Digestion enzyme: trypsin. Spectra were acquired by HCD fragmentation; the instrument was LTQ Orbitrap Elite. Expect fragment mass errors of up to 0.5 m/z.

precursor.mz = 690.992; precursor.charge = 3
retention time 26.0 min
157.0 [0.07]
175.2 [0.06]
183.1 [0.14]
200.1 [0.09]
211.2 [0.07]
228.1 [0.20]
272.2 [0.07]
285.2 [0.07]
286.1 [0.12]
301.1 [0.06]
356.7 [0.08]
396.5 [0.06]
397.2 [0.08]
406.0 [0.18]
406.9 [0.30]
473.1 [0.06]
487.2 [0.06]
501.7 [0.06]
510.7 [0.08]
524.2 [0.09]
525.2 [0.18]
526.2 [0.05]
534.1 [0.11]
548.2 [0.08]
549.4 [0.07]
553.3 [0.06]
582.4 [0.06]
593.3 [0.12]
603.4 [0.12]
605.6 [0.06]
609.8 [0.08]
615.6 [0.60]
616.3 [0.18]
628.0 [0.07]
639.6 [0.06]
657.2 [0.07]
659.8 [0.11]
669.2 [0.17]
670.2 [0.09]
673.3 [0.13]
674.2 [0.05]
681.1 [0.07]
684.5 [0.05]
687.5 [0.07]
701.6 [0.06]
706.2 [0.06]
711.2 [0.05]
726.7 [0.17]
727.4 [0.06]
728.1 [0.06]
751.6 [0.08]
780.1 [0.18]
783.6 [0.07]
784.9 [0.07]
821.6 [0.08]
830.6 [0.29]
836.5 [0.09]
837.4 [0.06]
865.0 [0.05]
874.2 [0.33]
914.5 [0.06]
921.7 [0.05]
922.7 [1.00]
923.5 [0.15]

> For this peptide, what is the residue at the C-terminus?
R, arginine.

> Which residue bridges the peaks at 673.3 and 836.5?
Spacing 163.2 -> tyrosine (Y), residue mass 163.1.

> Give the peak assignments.
y1 175.2
a2 200.1
b2-NH3 211.2
b2 228.1
y9 2+ 487.2
b6-NH3 553.3
y17 3+ 615.6
y7 673.3
y7 M+1 674.2
y13 2+ 751.6
y14 2+ 780.1
y15 2+ 830.6
y8 836.5
y8 M+1 837.4
y16 2+ 874.2
y17 2+ 922.7

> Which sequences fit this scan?
LNPSTGTYTYHYGNGNVGR, 99%